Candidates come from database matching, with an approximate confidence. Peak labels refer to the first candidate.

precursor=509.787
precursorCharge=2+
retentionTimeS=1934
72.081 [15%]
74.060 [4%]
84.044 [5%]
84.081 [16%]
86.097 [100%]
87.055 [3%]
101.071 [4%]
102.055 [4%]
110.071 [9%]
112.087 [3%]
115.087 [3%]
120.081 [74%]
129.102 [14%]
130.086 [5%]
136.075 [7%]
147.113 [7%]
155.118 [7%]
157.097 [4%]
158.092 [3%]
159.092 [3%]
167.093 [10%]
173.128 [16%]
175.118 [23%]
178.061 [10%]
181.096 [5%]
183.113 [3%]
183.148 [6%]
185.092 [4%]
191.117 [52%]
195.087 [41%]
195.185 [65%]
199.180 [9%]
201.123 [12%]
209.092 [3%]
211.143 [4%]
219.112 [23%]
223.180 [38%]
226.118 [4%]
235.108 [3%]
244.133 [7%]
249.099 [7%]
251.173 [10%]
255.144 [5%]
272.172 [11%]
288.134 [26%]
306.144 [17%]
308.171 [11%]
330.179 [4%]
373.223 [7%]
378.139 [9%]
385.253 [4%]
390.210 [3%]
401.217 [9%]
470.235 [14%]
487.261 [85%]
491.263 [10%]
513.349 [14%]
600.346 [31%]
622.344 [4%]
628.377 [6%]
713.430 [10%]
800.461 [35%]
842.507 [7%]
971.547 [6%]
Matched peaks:
- y1 +R, 175.118
- y3 +SQ, 390.210
- y4 +P, 487.261
- y4^2, 244.133
- y5 +I, 600.346
- y6 +I, 713.430
- y7 +S, 800.461
- b2 +AF, 219.112
- b3 +S, 306.144
- y1-17, 158.092
- y4-17, 470.235
- b3-18, 288.134
- b4-18, 401.217
- a2, 191.117
- internal PS-28, 157.097
- internal SI-28, 173.128
- internal SI-18, 183.113
- internal IP-28, 183.148
- internal PS, 185.092
- internal SI, 201.123
- internal IP, 211.143
- internal FS, 235.108
- Imm-Q-17, 84.044
- Imm-L/I, 86.097
- Imm-Q, 101.071
- Imm-R-17, 112.087
- Imm-F, 120.081
Match: AFSIIPSQR
Conf.: 99%
Lower-ranked matches: n/a
Formula: C46H75N13O13; Theoretical neutral mass: 1017.5607 Da; Explained intensity: 59%; Backbone bonds with an ion: 6 of 8; Residues whose order the peaks leave open: A1-F2, S7-Q8

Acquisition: Species: Saccharomyces cerevisiae. Sample conditions: material: purified Dot1p protein (gel band). The protease here was trypsin. The spectra were recorded on Q Exactive HF.